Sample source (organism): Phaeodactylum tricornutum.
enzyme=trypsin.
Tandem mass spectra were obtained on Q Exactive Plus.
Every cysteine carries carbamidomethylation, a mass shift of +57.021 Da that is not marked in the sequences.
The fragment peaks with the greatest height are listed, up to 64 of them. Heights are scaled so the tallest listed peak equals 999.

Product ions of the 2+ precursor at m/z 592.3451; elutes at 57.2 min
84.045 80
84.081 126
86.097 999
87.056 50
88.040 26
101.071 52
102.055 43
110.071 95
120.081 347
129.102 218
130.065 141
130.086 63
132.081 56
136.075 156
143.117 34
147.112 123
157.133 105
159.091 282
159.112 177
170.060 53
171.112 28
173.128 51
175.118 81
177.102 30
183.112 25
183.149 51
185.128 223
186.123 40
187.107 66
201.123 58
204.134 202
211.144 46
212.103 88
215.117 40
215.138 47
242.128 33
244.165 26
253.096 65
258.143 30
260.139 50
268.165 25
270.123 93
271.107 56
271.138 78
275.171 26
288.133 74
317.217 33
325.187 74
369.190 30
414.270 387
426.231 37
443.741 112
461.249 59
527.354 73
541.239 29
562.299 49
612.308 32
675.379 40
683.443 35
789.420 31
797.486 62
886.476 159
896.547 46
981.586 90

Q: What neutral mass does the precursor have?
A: That works out to 1182.676 Da: (m/z − 1.00728) × 2.

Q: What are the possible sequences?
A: LAIPNLTWQK
Confidence in the match: 0.99

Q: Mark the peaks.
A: 84.045 is Q-NH3 immonium; 84.081 is K-NH3 immonium; 86.097 is L/I immonium; 87.056 is N immonium; 101.071 is Q immonium; 129.102 is y1-H2O; 130.086 is y1-NH3; 147.112 is y1; 157.133 is a2; 159.091 is W immonium; 185.128 is b2; 258.143 is y2-NH3; 275.171 is y2; 325.187 is int. IPN; 426.231 is int. PNLT; 443.741 is y7²⁺; 461.249 is y3; 562.299 is y4; 612.308 is int. PNLTW; 675.379 is y5; 789.420 is y6; 886.476 is y7